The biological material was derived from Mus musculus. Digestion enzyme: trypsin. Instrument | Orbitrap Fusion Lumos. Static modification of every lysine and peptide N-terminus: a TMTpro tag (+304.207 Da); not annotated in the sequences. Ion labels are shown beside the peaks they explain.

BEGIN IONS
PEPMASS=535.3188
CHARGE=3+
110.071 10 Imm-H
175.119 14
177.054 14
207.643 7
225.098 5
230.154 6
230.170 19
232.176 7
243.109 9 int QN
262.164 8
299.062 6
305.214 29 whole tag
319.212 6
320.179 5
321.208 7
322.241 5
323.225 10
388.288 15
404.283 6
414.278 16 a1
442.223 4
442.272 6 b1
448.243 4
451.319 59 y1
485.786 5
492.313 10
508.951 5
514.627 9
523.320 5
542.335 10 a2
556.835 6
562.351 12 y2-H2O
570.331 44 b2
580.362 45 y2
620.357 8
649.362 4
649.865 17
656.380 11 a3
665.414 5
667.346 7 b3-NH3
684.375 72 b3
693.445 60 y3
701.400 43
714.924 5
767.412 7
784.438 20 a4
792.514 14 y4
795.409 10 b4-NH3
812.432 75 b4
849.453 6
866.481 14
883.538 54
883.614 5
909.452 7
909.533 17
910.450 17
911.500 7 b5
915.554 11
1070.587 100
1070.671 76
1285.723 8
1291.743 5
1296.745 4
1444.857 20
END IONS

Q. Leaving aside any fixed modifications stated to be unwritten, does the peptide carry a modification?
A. None.

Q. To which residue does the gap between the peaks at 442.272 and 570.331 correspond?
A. Observed difference: 128.059. Matching residue: glutamine (Q). Residue mass: 128.059.

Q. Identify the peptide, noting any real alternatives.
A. HQNQVLEK (99%)

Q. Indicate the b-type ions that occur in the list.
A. b1, b2, b3, b4 and b5.